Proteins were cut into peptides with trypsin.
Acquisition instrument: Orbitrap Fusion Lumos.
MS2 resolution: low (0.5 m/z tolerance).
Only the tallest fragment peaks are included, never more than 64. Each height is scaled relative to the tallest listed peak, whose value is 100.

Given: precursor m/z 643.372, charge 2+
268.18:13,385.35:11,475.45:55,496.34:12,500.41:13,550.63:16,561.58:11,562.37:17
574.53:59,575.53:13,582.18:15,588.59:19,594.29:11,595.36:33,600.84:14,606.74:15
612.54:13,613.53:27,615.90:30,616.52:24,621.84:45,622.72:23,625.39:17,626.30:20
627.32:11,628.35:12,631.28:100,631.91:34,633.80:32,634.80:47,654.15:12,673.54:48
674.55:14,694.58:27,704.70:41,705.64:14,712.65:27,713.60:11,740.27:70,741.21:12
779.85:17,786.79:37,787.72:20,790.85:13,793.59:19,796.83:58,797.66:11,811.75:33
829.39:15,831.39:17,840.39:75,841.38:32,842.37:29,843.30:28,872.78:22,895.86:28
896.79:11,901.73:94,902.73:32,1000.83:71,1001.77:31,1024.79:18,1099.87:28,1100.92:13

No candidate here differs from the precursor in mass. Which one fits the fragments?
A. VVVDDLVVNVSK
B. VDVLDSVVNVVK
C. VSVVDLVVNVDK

C, that is, VSVVDLVVNVDK.

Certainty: near certain, 99%
Marked peaks: {"y4": 475.45, "y5": 574.53, "y6": 673.54, "y7": 786.79, "y8": 901.73, "y9": 1000.83, "y10": 1099.87, "y10^2+": 550.63, "y11^2+": 594.29, "b4": 385.35, "b5": 500.41, "b6": 613.53, "b7": 712.65, "b8": 811.75, "b10": 1024.79, "b7-H2O": 694.58, "b8-H2O": 793.59, "p-H2O^2+": 634.80, "y5 isotope": 575.53, "y6 isotope": 674.55, "b7 isotope": 713.60, "y7 isotope": 787.72, "y8 isotope": 902.73, "y9 isotope": 1001.77, "y10 isotope": 1100.92}